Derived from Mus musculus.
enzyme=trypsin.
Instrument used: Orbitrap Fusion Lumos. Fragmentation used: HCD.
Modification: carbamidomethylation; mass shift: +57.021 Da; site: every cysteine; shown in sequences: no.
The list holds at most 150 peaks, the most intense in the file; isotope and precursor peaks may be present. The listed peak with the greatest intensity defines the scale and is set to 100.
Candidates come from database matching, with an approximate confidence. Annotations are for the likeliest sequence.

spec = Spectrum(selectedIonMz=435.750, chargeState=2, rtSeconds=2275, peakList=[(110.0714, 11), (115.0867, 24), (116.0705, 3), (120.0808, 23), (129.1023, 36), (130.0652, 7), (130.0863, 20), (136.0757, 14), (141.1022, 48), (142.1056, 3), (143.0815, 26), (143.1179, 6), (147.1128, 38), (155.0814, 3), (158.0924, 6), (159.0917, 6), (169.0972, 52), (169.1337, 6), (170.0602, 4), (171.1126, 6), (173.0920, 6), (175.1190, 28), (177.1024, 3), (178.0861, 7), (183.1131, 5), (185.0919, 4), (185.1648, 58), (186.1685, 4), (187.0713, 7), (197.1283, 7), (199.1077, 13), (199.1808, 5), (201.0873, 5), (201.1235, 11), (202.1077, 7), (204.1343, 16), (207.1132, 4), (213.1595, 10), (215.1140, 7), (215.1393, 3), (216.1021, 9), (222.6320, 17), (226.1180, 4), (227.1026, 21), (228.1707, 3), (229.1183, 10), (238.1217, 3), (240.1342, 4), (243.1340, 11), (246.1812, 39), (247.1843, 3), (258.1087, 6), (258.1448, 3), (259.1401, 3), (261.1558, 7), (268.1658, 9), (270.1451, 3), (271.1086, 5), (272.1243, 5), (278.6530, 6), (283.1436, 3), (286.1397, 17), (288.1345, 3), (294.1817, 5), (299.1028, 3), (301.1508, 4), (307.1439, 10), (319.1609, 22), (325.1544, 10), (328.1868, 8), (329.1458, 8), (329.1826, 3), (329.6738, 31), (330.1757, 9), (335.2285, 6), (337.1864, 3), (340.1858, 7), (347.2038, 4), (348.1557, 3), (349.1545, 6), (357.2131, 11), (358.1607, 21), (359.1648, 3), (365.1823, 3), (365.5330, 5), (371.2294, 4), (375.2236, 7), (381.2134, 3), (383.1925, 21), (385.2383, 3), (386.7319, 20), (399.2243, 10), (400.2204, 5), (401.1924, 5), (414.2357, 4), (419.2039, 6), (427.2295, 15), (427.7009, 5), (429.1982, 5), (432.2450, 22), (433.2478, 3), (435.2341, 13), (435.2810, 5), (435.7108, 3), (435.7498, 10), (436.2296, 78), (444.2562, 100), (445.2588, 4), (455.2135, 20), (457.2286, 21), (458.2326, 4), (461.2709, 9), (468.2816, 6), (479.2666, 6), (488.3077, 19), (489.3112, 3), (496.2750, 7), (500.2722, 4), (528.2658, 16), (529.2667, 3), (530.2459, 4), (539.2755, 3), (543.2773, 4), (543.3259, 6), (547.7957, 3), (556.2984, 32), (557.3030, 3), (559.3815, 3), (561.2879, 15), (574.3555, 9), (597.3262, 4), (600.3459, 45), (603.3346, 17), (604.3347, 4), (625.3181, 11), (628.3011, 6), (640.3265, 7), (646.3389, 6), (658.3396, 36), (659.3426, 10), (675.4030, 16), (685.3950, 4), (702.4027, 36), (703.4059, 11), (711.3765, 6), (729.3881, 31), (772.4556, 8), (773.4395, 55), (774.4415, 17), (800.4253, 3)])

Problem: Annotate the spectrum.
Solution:
y1+ +K: 147.1128
y2+ +V: 246.1812
y3+ +E: 375.2236
y4+ +L: 488.3077
y5+ +D: 603.3346
y6+ +V: 702.4027
y7+ +A: 773.4395
b2+ +PA: 169.0972
b3+ +V: 268.1658
b4+ +D: 383.1925
b5+ +L: 496.2750
b6+ +E: 625.3181
y1-H2O+: 129.1023
y1-NH3+: 130.0863
y2-H2O+: 228.1707
y3-H2O+: 357.2131
b4-H2O+: 365.1823
a2+: 141.1022
a5+: 468.2816
a6+: 597.3262
precursor++: 435.7498
internal AVD: 286.1397
internal VDL: 328.1868
internal DLE: 358.1607
internal AVDL: 399.2243
internal VDLE: 457.2286
a2+ M+1: 142.1056
y2+ M+1: 247.1843
internal DLE M+1: 359.1648
internal VDLE M+1: 458.2326
y4+ M+1: 489.3112
y5+ M+1: 604.3347
y6+ M+1: 703.4059
y7+ M+1: 774.4415

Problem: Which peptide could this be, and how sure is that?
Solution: PAVDLEVK, firm

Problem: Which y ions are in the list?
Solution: y1, y2, y3, y4, y5, y6 and y7.

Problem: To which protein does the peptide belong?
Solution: MORC family CW-type zinc finger protein 3 (Morc3, F7BJB9), residues 591 to 598.

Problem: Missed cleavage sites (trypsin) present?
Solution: No, none.

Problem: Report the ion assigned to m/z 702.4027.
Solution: Peak at m/z 702.4027, assigned y6+: the last 6 residues (VDLEVK), charge 1+.